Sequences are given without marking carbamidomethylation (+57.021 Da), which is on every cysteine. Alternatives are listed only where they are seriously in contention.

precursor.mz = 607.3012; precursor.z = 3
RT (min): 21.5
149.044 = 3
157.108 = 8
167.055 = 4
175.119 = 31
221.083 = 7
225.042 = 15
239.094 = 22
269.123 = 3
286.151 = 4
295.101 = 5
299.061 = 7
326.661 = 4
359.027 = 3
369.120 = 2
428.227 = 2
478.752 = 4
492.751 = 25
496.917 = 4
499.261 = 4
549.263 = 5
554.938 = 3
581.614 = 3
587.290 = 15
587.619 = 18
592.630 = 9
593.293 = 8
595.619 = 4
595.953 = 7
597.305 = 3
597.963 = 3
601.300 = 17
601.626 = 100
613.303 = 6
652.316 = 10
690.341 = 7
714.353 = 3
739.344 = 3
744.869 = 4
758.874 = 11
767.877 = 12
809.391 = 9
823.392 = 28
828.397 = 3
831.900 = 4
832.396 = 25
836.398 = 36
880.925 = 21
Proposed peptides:
#1 REAAANTNRPSPGGHER 99%
Elemental formula: C72H118N30O26
Bond coverage: 13 of 16
Protein match: Nuclear protein 1 (NUPR1, O60356)
Location: 48-64
Taxon: Homo sapiens
Residues the ladder does not order: P12-G14
Fragment matches: 157.108 (y1-H2O); 175.119 (y1); 269.123 (b2-NH3); 286.151 (b2); 326.661 (y6 2+); 428.227 (b4); 492.751 (b9 2+); 499.261 (b5); 601.300 (precursor-H2O 3+); 601.626 (precursor-NH3 3+); 613.303 (b6); 652.316 (y6); 690.341 (b14 2+); 714.353 (b7); 739.344 (y7); 758.874 (b15 2+); 767.877 (y15 2+); 823.392 (b16 2+); 828.397 (b8); 832.396 (y16 2+); 836.398 (y8)

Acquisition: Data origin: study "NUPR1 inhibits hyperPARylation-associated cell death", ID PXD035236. The material is from Homo sapiens. Experimental condition: strain: MiaPaCa-2; material: cell lysate immunoprecipitate; genotype: GFP-NUPR1 overexpression; treatment: control (complete DMEM); time: 24 h; extract: anti-GFP immunoprecipitation (GFP-Trap). Peptides were generated by digestion with trypsin. MS/MS on Q Exactive Plus, fragmentation by HCD.